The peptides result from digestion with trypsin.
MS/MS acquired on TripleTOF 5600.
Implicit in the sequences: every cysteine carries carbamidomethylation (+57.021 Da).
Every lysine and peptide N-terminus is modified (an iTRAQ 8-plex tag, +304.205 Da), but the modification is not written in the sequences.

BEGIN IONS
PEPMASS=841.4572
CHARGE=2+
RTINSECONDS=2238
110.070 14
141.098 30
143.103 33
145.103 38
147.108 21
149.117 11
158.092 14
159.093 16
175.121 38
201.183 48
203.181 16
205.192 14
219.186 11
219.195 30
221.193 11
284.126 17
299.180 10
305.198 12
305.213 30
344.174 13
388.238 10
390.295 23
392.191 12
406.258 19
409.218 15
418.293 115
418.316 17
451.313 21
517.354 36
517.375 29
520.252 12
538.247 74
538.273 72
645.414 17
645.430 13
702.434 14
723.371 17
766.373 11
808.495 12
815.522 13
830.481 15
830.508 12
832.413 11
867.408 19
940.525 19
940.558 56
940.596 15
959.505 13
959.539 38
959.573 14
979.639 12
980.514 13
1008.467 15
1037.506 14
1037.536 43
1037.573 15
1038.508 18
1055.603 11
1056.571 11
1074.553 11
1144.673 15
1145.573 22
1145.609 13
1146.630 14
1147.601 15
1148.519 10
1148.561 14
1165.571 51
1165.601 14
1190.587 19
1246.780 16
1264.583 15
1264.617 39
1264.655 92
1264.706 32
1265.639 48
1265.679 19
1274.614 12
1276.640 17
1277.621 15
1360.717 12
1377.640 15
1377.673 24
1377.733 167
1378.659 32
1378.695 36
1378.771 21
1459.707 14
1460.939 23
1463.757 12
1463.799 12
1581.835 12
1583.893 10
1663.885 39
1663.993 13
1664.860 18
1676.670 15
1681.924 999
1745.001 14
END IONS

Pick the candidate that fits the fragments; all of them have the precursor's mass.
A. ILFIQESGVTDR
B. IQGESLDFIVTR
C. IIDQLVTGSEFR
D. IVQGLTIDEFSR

Answer: D
The number of matched b and y ions is 3 for A, 3 for B, 5 for C and 15 for D.

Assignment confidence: 0.99
Peaks accounted for:
158.092 → y1-NH3
175.121 → y1
305.213 → intact tag
390.295 → a1
392.191 → y3-NH3
409.218 → y3
418.293 → b1
517.375 → b2
520.252 → y4-H2O
538.273 → y4
645.430 → b3
702.434 → b4
766.373 → y6
815.522 → b5
867.408 → y7
980.514 → y8
1037.536 → y9
1144.673 → b8
1148.561 → y10-NH3
1165.571 → y10
1264.655 → y11